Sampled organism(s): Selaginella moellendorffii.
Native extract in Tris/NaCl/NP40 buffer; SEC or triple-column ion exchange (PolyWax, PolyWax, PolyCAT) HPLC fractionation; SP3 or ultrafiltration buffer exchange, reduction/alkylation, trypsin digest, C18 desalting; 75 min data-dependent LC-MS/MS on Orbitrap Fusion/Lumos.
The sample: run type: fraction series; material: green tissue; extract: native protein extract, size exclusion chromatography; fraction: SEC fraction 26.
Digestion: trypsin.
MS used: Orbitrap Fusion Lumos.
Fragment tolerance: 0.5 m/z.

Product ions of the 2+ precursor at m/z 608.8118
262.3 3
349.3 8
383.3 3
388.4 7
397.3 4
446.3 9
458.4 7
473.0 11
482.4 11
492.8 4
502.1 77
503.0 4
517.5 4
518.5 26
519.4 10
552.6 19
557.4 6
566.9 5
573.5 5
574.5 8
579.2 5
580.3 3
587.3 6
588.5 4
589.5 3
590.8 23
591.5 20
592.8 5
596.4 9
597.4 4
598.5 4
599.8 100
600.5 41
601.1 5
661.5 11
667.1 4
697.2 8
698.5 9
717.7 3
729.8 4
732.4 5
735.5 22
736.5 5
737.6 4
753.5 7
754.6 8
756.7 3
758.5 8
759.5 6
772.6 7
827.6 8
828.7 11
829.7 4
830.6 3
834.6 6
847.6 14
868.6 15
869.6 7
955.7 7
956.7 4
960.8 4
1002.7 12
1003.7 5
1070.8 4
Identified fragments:
599.8: prec-H2O^2+
502.1: y10^2+
735.5: y7
552.6: y11^2+
868.6: b9
1002.7: y10
482.4: b5
519.4: y5
698.5: b7
349.3: y3
869.6: b9 isotope
955.7: b10
834.6: y8
736.5: y7 isotope
1003.7: y10 isotope
588.5: y6-H2O
956.7: b10 isotope
383.3: b4
262.3: y2
Possible identities: {"(ac)-ATPAVESGLSSR": "99%"}
Mods: acetylation on the N-terminus
Elemental formula: C50H85N15O20
Precursor error: -0.4 ppm
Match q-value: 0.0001
From protein: Serine aminopeptidase S33 domain-containing protein (SELMODRAFT_123787, D8SSR8)
Position in protein: 2-13
Organism: Selaginella moellendorffii
Residues the ladder does not order: P3-A4, E6-S7, G8-L9, S11-R12